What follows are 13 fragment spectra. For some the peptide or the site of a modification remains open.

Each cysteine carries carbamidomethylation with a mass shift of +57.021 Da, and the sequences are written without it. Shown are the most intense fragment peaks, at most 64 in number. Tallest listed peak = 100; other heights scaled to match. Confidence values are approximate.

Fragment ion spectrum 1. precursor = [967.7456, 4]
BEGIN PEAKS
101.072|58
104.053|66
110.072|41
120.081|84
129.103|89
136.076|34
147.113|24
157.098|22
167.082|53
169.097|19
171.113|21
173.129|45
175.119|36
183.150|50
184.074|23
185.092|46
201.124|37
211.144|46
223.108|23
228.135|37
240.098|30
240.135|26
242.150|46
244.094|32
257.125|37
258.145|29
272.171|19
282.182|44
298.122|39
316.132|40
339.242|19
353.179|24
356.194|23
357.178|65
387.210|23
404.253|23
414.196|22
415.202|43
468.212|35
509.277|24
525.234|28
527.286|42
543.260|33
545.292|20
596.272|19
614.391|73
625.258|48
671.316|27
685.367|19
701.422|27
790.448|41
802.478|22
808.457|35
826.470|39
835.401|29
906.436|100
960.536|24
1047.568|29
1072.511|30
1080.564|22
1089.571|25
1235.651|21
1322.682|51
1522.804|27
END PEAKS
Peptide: no confident match

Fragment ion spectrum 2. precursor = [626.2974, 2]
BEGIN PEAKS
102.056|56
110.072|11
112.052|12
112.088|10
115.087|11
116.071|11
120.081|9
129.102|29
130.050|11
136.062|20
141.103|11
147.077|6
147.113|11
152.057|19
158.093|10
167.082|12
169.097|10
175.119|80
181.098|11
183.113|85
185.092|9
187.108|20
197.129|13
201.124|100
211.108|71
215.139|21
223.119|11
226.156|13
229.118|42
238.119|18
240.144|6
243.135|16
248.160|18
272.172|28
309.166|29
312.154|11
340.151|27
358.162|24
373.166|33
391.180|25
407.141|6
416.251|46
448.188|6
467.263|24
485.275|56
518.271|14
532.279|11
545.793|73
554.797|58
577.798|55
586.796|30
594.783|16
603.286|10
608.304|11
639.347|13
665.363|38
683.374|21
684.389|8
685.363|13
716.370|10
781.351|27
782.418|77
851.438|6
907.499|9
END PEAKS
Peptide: EVELPTS(ph)PATK
Probability: 95%
Peaks accounted for:
- 102.056: a1
- 129.102: y1-H2O
- 147.113: y1
- 201.124: a2
- 211.108: b2-H2O
- 229.118: b2
- 248.160: y2
- 340.151: b3-H2O
- 358.162: b3
- 391.180: y7++
- 416.251: y4
- 485.275: y5-H3PO4
- 683.374: y7-H3PO4
- 684.389: y7-H3PO4 iso1
- 781.351: y7

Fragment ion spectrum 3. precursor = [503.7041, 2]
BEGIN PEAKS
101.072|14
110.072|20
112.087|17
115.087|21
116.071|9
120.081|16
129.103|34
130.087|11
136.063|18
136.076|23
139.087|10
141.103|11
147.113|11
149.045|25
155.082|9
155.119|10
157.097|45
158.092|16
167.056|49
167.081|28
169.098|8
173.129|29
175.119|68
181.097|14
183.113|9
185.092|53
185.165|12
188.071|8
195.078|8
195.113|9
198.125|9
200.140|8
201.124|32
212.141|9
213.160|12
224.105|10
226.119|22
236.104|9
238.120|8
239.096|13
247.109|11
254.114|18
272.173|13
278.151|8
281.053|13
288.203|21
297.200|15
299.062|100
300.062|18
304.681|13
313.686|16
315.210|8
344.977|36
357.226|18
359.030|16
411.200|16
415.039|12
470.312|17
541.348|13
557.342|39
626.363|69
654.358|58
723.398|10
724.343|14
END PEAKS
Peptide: SPS(ph)SLS(ph)LR
Probability: 85%
Also possible: S(ph)PSSLS(ph)LR (prob. 10%)
Peaks accounted for (top candidate):
- 112.087: Imm-R-NH3
- 157.097: a2
- 158.092: y1-NH3
- 167.081: b2-H2O
- 175.119: y1
- 185.092: b2
- 254.114: b3-H3PO4
- 288.203: y2
- 357.226: y3-H3PO4
- 411.200: y7-H3PO4++
- 470.312: y4-H3PO4
- 557.342: y5-H3PO4
- 724.343: y6-H3PO4

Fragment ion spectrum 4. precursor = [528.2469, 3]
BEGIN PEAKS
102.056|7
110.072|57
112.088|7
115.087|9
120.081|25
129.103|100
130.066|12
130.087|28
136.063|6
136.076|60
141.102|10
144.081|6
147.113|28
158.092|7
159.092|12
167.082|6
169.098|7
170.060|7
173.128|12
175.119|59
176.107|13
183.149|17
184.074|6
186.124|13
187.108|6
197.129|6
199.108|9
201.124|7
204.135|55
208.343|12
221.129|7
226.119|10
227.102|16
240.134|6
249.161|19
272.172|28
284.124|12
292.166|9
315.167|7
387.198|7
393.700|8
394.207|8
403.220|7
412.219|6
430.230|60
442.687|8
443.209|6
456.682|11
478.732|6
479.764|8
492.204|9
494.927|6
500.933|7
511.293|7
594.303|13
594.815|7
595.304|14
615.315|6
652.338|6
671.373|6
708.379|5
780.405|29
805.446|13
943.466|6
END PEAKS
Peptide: KYTSQS(ph)HAAVPEGK
Probability: 55%
Also possible: KYTS(ph)QSHAAVPEGK (prob. 25%); KYT(ph)SQSHAAVPEGK (prob. 20%)
Peaks accounted for (top candidate):
- 102.056: Imm-E
- 110.072: Imm-H
- 129.103: y1-H2O
- 130.087: y1-NH3
- 136.076: Imm-Y
- 147.113: y1
- 186.124: y2-H2O
- 187.108: y2-NH3
- 204.135: y2
- 284.124: int PEG
- 292.166: b2
- 315.167: y3-H2O
- 412.219: y4-H2O
- 430.230: y4
- 456.682: b7++
- 478.732: b9-H3PO4++
- 492.204: b8++
- 511.293: y5-H2O
- 671.373: y7

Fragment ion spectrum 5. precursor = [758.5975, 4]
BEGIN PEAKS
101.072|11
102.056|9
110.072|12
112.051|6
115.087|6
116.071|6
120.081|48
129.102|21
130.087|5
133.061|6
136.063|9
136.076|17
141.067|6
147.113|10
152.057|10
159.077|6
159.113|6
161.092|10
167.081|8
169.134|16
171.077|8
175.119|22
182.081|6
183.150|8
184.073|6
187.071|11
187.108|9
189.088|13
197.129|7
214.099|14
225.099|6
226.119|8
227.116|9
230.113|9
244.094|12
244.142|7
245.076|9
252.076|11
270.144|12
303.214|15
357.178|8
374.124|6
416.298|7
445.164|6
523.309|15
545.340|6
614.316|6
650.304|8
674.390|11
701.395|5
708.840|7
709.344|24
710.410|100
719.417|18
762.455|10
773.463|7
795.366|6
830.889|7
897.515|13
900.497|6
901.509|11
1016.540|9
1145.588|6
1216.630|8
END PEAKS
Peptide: unidentified

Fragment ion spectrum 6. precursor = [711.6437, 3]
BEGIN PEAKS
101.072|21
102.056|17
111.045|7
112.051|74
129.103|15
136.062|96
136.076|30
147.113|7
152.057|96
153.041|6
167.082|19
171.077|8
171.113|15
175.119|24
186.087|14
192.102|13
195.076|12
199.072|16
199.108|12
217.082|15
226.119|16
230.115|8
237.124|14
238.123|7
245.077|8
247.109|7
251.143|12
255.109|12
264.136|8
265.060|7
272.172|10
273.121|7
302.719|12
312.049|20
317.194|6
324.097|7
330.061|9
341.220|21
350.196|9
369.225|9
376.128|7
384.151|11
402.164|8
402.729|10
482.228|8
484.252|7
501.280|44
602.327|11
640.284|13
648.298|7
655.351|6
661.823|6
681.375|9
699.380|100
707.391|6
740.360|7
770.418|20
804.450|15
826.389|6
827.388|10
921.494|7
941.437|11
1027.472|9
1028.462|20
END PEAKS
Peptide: no reliable match

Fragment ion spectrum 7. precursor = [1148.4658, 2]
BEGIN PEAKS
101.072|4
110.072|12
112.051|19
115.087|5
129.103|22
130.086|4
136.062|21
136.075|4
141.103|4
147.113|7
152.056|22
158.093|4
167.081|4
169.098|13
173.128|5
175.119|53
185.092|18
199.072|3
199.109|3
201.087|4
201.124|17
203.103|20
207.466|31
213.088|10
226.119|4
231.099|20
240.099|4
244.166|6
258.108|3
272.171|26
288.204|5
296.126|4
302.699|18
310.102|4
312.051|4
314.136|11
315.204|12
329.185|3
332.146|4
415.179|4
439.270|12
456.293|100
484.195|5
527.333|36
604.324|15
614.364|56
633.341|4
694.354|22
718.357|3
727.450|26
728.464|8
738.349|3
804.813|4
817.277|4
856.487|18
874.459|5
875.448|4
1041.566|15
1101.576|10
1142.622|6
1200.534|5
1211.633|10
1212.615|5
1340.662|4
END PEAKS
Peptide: TETT(ph)ESEES(ph)TGQELSAPAIR
Probability: 45%
Also possible: TETTES(ph)EES(ph)TGQELSAPAIR (prob. 40%); TET(ph)TESEES(ph)TGQELSAPAIR (prob. 5%)
Peaks accounted for (top candidate):
- 101.072: Imm-Q
- 141.103: int AP-CO
- 158.093: y1-NH3
- 169.098: int AP
- 173.128: int LS-CO
- 175.119: y1
- 201.124: int LS
- 203.103: a2
- 213.088: b2-H2O
- 231.099: b2
- 240.099: int QE-H2O
- 258.108: int QE
- 288.204: y2
- 314.136: b3-H2O
- 332.146: b3
- 415.179: b4-H3PO4
- 439.270: y4-NH3
- 456.293: y4
- 527.333: y5
- 614.364: y6
- 727.450: y7
- 728.464: y7 iso1
- 856.487: y8
- 1041.566: y10
- 1142.622: y11
- 1211.633: y12-H3PO4

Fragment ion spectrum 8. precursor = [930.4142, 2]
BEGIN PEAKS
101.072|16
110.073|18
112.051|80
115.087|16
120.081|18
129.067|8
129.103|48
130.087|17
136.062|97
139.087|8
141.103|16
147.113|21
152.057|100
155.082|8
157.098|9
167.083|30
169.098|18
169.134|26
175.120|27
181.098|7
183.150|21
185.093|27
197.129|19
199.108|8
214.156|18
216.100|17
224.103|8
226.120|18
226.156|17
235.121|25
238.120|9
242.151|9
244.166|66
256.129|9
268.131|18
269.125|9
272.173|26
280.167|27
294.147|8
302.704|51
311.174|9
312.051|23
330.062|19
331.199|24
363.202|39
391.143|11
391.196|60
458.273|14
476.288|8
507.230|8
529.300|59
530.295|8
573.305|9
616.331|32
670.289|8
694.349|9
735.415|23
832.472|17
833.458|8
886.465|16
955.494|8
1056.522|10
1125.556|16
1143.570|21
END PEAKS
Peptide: QIS(ph)PLSTS(ph)GNVSPTSPK
Probability: 60%
Also possible: QIS(ph)PLST(ph)SGNVSPTSPK (prob. 25%); QIS(ph)PLS(ph)TSGNVSPTSPK (prob. 15%)
Peaks accounted for (top candidate):
- 101.072: a1
- 129.103: y1-H2O
- 130.087: y1-NH3
- 147.113: y1
- 214.156: a2
- 226.156: y2-H2O
- 242.151: b2
- 244.166: y2
- 311.174: b3-H3PO4
- 331.199: y3
- 391.143: b3-H2O
- 529.300: y5
- 530.295: y5 iso1
- 616.331: y6
- 886.465: y9
- 955.494: y10-H3PO4
- 1143.570: y12-H3PO4

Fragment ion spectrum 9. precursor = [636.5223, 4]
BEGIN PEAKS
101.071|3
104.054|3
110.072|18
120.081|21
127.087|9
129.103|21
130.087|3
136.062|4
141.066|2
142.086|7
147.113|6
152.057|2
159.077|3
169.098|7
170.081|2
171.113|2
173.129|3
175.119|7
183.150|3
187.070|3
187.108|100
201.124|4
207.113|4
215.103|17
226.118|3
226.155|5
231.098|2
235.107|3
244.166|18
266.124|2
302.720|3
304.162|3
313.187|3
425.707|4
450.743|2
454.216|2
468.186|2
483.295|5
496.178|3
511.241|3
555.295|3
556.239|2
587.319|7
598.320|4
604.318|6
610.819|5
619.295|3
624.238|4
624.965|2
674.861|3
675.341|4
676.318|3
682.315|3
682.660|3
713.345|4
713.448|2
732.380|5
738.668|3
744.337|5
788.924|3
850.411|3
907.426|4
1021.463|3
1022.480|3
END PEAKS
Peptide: no peptide assigned

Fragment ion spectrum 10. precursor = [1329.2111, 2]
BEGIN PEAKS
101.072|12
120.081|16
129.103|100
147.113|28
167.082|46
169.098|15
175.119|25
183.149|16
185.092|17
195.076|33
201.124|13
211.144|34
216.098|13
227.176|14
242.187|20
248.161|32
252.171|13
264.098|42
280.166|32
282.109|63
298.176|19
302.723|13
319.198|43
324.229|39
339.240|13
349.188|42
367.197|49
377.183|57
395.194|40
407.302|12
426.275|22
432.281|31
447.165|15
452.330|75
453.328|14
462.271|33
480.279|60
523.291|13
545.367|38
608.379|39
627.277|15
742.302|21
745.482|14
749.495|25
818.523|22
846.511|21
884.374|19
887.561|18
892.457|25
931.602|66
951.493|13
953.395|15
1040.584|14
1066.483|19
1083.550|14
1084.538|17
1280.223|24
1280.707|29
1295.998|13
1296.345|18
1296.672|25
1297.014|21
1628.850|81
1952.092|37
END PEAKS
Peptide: ISPS(ph)IKPLLPGGSAGAEDAASILLATK
Probability: 85%
Also possible: IS(ph)PSIKPLLPGGSAGAEDAASILLATK (prob. 15%)
Peaks accounted for (top candidate):
- 129.103: y1-H2O
- 147.113: y1
- 201.124: b2
- 216.098: int GSA
- 248.161: y2
- 280.166: b3-H2O
- 298.176: b3
- 319.198: y3
- 324.229: int PLL
- 339.240: int IKP
- 367.197: b4-H3PO4
- 432.281: y4
- 447.165: b4-H2O
- 452.330: int IKPL
- 453.328: int IKPL iso1
- 480.279: b5-H3PO4
- 545.367: y5
- 608.379: b6-H3PO4
- 745.482: y7
- 887.561: y9
- 931.602: b9-H3PO4
- 1040.584: y22++
- 1280.223: parent-H3PO4++
- 1280.707: parent-H3PO4++ iso1
- 1628.850: y18

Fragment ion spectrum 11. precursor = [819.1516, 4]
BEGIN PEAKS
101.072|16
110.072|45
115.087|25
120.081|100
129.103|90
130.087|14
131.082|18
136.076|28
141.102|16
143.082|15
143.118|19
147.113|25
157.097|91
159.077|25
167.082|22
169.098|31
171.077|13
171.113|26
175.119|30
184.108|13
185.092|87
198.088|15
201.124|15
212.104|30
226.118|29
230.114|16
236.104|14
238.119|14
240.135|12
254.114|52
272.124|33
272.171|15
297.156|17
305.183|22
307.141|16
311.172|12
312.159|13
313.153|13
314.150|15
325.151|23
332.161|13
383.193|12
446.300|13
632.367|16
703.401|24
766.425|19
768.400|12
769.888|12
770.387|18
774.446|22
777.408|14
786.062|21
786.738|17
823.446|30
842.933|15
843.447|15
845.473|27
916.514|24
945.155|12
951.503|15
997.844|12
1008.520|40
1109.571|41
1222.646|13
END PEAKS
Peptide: unknown

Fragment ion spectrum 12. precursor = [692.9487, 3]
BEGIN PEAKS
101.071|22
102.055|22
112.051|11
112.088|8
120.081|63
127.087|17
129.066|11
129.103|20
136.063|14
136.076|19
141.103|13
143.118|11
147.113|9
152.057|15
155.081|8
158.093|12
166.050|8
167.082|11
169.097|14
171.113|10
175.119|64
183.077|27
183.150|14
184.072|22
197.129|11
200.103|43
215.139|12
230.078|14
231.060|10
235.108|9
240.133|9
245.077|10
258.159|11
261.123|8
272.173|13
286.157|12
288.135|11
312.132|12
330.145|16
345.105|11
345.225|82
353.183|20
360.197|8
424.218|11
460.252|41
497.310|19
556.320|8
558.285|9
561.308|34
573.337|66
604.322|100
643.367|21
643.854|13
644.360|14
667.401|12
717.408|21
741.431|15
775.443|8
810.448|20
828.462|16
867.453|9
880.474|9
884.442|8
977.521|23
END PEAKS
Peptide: no reliable match

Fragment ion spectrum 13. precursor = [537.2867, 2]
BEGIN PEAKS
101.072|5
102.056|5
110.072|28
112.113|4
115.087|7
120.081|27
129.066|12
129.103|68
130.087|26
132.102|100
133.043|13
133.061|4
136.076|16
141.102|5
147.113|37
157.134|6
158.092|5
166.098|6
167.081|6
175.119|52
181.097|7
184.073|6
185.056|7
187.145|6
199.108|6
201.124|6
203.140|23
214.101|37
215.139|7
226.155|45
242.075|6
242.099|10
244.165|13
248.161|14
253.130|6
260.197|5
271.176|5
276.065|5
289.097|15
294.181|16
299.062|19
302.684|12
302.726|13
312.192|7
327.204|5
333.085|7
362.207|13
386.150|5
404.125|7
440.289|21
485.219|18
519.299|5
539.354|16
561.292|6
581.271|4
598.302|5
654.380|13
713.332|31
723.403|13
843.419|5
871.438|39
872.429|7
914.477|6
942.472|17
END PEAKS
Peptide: no reliable match

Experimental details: Source organism: Neurospora crassa. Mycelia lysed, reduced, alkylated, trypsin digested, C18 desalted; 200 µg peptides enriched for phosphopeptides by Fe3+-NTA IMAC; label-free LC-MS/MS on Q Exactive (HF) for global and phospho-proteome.